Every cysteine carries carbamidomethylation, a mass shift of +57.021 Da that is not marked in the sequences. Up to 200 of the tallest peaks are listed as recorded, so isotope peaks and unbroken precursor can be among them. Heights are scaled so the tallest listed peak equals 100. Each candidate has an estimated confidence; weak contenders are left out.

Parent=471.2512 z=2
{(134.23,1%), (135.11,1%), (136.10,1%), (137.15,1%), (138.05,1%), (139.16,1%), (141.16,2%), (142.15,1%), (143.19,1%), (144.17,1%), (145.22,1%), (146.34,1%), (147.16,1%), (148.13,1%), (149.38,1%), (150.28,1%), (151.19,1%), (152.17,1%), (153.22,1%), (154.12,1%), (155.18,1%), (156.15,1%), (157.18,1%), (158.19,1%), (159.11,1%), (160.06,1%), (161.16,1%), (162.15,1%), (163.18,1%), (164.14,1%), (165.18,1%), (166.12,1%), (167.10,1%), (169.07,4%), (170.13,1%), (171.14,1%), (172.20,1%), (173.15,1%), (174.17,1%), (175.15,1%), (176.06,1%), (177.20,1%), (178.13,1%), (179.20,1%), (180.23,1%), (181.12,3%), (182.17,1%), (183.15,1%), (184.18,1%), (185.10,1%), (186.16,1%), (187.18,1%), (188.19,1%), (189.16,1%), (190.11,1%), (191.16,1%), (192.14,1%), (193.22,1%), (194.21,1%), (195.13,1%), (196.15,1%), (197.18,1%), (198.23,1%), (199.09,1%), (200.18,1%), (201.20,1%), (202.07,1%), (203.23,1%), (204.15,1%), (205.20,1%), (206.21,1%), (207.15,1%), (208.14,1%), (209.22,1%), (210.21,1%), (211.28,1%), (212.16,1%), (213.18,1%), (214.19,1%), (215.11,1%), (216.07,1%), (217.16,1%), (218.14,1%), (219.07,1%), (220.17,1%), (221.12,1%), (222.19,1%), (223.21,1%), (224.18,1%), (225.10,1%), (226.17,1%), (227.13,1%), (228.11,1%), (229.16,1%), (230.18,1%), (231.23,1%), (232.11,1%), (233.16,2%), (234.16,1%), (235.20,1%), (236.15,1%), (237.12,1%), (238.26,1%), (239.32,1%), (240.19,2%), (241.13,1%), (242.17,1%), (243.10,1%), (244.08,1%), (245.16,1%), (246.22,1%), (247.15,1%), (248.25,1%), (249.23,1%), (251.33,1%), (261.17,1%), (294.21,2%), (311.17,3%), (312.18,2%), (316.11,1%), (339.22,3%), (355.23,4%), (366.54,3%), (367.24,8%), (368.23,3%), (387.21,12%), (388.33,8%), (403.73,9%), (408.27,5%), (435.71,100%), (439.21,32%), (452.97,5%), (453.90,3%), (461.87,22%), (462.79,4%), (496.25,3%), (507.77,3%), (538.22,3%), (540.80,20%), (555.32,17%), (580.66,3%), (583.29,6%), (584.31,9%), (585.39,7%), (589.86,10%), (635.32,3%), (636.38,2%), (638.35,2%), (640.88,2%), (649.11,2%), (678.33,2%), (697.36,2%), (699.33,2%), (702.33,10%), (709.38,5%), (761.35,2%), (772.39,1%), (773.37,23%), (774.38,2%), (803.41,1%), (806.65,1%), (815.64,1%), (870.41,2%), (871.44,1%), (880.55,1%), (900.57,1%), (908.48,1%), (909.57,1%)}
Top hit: APAM[Oxidation]FNIR[Label:13C(6)]
Reliability: very strong, 99%
Theoretical neutral mass: 940.4896 Da | Precursor error: -1.9 ppm | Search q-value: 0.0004 | Protein match: Small ribosomal subunit protein eS1 (RPS3A, P61247) | Position in protein: 35-42 | Order not fixed by the main ion series: N6-I7
Fragment ions:
435.71,y7^2+
773.37,y6
555.32,y4
387.21,b4 or y6^2+
702.33,y5
408.27,y3
169.07,b2
181.12,y1
538.22,y4-NH3
761.35,b7
240.19,b3
774.38,y6 isotope

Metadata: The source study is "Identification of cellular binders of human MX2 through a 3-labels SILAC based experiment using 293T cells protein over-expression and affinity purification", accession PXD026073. Sample origin: Homo sapiens. Sample details: strain: 293T; material: cell lysate; extract: streptavidin affinity purification. Proteins were subjected to digestion with trypsin. Measured on LTQ Orbitrap Velos. Expect fragment mass errors of up to 0.5 m/z.